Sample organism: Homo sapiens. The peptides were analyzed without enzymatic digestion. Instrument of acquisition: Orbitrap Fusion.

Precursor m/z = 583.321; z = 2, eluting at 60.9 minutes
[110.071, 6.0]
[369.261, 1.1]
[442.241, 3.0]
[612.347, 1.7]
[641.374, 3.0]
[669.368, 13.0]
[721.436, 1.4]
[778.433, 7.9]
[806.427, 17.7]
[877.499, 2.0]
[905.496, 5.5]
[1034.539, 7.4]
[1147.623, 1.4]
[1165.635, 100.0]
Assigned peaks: b4 = 442.24; b6 = 612.35; b7 = 669.37; b8 = 806.43; b9 = 905.50; b10 = 1034.54; a7 = 641.37; a8 = 778.43; a9 = 877.50; p = 1165.64; immonium H = 110.07
Top hit: RLGDGLGHVEL
How sure: secure, 99%
Close rivals: none found
Formula: C50H84N16O16 | Monoisotopic mass: 1164.6251 Da | Intensity explained: 98% | Cleavages seen: 6 of 10 | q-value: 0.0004 | Source protein: Contactin-associated protein 1 (CNTNAP1, P78357) | Residues whose order the peaks leave open: R1-D4, G5-L6